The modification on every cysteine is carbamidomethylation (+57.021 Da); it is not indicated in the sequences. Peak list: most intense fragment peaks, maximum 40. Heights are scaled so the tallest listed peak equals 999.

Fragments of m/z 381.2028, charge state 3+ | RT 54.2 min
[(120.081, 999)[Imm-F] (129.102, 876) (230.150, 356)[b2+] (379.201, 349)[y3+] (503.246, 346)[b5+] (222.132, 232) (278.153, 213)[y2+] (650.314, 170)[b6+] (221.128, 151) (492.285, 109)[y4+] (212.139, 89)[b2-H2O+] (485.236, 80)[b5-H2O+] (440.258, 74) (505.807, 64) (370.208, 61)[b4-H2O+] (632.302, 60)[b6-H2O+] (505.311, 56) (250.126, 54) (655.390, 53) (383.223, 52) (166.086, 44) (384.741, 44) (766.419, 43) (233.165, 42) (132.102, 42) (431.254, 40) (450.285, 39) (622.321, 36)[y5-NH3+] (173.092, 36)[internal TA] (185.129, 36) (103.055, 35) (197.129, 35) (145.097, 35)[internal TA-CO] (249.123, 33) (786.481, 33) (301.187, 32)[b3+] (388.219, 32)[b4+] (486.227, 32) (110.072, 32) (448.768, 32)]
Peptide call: KTASDFITKM (0.99)
Mass error: +1.5 ppm
Share of listed intensity explained: 58%
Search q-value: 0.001
From protein: Gelsolin (GSN, P06396)
Location: 360-369
Taxon: Homo sapiens
Measured neutral mass: 1140.587 Da

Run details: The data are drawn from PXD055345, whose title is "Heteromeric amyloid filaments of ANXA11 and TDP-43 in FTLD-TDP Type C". organism=Homo sapiens. Recorded for this sample: material: prefrontal cortex, sarkosyl-insoluble filament extract; clinical group: FTLD-TDP type C; extract: sarkosyl-insoluble, chymotrypsin digest; fraction: 4. Protein digestion was performed with chymotrypsin. For these measurements the instrument was Q Exactive Plus and fragmentation was done by HCD.